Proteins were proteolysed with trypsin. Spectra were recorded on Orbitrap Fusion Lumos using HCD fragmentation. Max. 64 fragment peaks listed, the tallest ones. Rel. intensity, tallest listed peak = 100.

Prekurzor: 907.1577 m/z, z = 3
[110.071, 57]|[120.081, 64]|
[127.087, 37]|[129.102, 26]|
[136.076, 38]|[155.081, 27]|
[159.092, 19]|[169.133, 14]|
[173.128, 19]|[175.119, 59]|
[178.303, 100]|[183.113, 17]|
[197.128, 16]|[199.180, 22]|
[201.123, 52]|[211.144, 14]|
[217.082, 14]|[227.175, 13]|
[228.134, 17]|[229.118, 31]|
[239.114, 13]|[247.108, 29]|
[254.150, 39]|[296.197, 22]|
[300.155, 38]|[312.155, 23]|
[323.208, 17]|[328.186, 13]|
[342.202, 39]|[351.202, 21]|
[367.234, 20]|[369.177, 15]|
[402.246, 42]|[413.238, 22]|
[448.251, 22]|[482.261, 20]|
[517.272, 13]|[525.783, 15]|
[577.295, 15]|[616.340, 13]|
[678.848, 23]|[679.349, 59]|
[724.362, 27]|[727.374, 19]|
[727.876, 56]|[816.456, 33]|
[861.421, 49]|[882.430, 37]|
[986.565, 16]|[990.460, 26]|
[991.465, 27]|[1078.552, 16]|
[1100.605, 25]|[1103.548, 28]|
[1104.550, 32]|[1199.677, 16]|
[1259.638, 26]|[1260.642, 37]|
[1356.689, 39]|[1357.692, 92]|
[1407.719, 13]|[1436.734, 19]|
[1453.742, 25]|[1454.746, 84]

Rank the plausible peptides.
ISEVTTHNPVLTDIVNGLSLVDLNR, probability 99%

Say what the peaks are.
110.071: Imm-H
173.128: a2
175.119: y1
183.113: b2-H2O
201.123: b2
312.155: b3-H2O
328.186: int(DIV)
402.246: y3
517.272: y4
616.340: y5
816.456: y7
882.430: b8
986.565: y9
1078.552: b10
1100.605: y10
1199.677: y11
1407.719: b13

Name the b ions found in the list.
b2, b8, b10 and b13.

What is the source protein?
Glycogen debranching enzyme (O3P69_011987, A0AAW0SGA8), residues 1373 to 1397; the same sequence is also encoded elsewhere (other genes: 1).

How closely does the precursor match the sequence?
The expected m/z is 907.1590, making the error -1.4 ppm.

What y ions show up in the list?
y1, y3, y4, y5, y7, y9, y10 and y11.